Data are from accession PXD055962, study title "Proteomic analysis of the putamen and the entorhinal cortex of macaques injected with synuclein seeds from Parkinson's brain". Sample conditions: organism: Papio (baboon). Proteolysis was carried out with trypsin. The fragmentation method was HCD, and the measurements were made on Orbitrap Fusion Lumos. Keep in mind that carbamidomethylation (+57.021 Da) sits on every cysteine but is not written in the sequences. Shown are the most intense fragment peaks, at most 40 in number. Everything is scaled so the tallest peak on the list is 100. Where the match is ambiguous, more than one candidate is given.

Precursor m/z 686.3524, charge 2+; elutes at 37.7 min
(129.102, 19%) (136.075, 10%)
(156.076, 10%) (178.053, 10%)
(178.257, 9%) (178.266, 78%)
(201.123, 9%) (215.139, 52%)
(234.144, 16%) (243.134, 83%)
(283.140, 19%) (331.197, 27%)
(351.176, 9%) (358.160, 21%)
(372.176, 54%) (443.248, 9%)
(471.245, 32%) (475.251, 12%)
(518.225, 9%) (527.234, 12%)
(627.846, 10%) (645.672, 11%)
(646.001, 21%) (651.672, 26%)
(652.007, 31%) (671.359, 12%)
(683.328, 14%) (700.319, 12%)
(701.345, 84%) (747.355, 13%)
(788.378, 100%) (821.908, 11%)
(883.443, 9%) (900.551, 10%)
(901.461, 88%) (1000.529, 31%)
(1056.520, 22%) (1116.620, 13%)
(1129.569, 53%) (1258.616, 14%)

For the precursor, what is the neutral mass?
1370.690 Da, the result of (m/z minus 1.00728) times 2.

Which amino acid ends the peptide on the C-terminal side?
K, lysine.

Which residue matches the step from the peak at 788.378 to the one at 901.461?
A gap of 113.083 fits leucine or isoleucine (L/I), residue mass 113.084.

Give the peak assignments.
234.144 = y_2 +SK, 331.197 = y_3 +P, 475.251 = y_5 +GS, 701.345 = y_7 +PE, 351.176 = y_7^2+, 788.378 = y_8 +S, 901.461 = y_9 +L, 1000.529 = y_10 +V, 1129.569 = y_11 +E, 1258.616 = y_12 +E, 243.134 = b_2 +IE, 372.176 = b_3 +E, 471.245 = b_4 +V, 671.359 = b_6 +LS, 129.102 = y_1-H2O, 683.328 = y_7-H2O, 883.443 = y_9-H2O, 215.139 = a_2, 443.248 = a_4, 201.123 = LS internal, 358.160 = EEV internal

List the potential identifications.
  IEEVLSPEGSPSK (prob. 99%)